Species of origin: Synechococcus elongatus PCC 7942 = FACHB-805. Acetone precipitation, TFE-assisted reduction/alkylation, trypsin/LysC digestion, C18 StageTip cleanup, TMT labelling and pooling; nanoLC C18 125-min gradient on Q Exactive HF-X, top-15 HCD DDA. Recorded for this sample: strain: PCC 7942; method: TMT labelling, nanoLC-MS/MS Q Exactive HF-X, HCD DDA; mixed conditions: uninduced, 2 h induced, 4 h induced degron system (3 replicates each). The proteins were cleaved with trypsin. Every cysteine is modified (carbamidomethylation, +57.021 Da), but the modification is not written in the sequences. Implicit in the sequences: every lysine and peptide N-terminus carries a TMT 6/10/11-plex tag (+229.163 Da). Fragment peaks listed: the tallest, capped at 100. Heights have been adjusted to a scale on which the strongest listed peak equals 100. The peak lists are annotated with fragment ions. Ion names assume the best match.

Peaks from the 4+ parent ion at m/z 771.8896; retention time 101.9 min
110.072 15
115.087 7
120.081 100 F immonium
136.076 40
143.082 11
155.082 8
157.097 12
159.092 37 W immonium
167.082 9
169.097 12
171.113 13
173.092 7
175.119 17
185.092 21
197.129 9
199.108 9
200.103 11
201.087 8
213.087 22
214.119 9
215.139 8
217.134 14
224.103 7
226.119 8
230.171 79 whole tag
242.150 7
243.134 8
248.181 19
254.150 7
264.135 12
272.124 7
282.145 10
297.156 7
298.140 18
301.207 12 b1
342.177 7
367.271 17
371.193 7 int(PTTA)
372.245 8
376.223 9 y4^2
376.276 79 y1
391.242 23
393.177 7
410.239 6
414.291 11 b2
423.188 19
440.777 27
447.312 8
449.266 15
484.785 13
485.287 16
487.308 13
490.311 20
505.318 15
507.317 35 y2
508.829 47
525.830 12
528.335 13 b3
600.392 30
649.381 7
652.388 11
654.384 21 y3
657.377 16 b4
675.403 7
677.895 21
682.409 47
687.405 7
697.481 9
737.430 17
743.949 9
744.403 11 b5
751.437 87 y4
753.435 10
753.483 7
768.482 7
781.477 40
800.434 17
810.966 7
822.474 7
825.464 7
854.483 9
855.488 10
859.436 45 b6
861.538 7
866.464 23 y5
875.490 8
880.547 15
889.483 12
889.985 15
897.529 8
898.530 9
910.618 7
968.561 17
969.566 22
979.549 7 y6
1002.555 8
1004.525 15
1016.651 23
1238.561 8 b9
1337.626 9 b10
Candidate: AINESDM(+15.99)TMVPDPTTAWIDPFMK, fair or AINESDMTM(+15.99)VPDPTTAWIDPFMK, speculative
Observed mass: 3083.529 Da
Likely co-fragmented peptide: AVSLPAEAIASAFTTFEK [z=3] - b3 487.308, y2 505.318, b4 600.392, y3 652.388, y4 753.435, b6 768.482, y5 854.483, b7 897.529, b8 968.561